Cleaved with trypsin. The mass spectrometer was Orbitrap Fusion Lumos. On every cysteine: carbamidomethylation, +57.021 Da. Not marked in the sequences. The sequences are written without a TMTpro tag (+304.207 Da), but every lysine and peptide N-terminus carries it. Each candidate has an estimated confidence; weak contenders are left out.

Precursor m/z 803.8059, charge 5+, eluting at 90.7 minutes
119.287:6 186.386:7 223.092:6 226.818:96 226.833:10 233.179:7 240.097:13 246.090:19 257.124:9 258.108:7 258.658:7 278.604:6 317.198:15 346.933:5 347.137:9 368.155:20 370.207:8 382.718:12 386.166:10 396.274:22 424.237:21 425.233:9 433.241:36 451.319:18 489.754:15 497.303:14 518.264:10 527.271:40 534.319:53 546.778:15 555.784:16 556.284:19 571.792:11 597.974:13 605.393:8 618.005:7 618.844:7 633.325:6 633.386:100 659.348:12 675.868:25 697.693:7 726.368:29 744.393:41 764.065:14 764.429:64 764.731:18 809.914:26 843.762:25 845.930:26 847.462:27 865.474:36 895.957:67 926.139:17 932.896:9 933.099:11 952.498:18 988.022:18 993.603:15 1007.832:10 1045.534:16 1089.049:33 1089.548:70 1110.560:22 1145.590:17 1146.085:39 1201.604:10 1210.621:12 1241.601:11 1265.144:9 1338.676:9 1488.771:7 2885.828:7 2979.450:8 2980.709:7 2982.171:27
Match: TQVMTMGGMVEQQLSDAITAMHNQDSDLAKR
Estimated probability: 0.99
Not ruled out: none
Calculated mass: 4013.9928 Da
Mass error: +0.1 ppm
Explained intensity: 59%
Cleavages seen: 18 of 30
Observed mass: 4013.993 Da
Residues the ladder does not order: T1-Q2, M6-G8, V10-Q13, T19-A20, Q24-D25, S26-D27, L28-R31
Explained peaks: 240.097 int(EQ-18) | 246.090 int(MGG) | 257.124 int(QQ) | 258.108 int(EQ) | 347.137 int(TMGG) | 368.155 int(EQQ-18) | 370.207 int(QQL) | 386.166 int(EQQ) | 396.274 y4^2+ | 497.303 y6^2+ | 534.319 b2 | 605.393 a3 | 618.844 y8^2+ | 633.386 b3 | 675.868 y9^2+ | 726.368 y17^3+ | 744.393 y10^2+ | 764.065 y18^3+ | 764.429 b4 | 809.914 y11^2+ | 847.462 b5-18 | 865.474 b5 | 895.957 y13^2+ | 952.498 y14^2+ | 988.022 y15^2+ | 993.603 y6 | 1045.534 y16^2+ | 1089.049 y17^2+ | 1089.548 y17^2+ M+1 | 1110.560 b8 | 1145.590 y18^2+ | 1146.085 y18^2+ M+1 | 1241.601 b9 | 1265.144 y20-17^2+